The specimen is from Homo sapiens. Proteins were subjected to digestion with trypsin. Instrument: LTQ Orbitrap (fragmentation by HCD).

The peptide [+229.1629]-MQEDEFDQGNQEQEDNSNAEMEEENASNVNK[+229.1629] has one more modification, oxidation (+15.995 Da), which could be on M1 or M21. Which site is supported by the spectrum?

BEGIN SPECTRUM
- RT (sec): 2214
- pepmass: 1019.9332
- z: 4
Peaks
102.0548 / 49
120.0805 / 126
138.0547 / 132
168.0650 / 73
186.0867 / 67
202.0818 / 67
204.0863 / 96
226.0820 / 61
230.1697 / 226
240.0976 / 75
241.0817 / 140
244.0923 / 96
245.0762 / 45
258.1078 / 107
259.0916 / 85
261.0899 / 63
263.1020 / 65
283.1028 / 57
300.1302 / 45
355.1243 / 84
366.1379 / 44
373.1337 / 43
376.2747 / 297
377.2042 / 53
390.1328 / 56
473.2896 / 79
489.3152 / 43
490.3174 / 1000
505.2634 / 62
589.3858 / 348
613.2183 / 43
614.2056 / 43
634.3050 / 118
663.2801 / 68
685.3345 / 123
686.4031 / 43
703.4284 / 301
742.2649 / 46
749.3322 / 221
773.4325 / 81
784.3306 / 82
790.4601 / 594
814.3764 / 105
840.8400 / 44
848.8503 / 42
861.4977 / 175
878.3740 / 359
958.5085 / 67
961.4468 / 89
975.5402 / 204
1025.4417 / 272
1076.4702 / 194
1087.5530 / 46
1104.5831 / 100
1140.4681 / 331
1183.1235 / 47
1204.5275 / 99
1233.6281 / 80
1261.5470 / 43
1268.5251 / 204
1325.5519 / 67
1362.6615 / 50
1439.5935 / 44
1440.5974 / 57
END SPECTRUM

What is seen for b5 at 878.3740, b6 at 1025.4417 and b7 at 1140.4681 fits M1 and does not fit M21. Site = M1; peptide = [+229.1629]-M[+15.9949]QEDEFDQGNQEQEDNSNAEMEEENASNVNK[+229.1629].

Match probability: 99%
Peak annotations: 490.3174 is y2, 790.4601 is y5, 878.3740 is b5, 589.3858 is y3, 1140.4681 is b7, 703.4284 is y4, 376.2747 is y1, 1025.4417 is b6, 230.1697 is intact tag, 749.3322 is b4, 975.5402 is y7, 1268.5251 is b8, 1076.4702 is b7-CH4SO, 861.4977 is y6, 241.0817 is internal EE-H2O, 120.0805 is immonium F, 685.3345 is b4-CH4SO, 634.3050 is b3, 258.1078 is internal QE, 814.3764 is b5-CH4SO, 1104.5831 is y8, 1204.5275 is b8-CH4SO, 244.0923 is internal DQ, 961.4468 is b6-CH4SO, 259.0916 is internal EE, 355.1243 is internal QED-H2O, 773.4325 is y5-NH3, 1233.6281 is y9, 473.2896 is y2-NH3, 240.0976 is internal QE-H2O, 186.0867 is internal QG, 958.5085 is y7-NH3, 202.0818 is internal NS, 1325.5519 is b9, 263.1020 is internal FD, 261.0899 is internal EM, 505.2634 is b2, 1440.5974 is b10 isotope, 390.1328 is internal EME, 377.2042 is b1, 1362.6615 is y10, 102.0548 is immonium E, 1087.5530 is y8-NH3, 300.1302 is internal QGN, 245.0762 is internal ED, 1439.5935 is b10, 1261.5470 is b9-CH4SO, 373.1337 is internal QED, 686.4031 is y4-NH3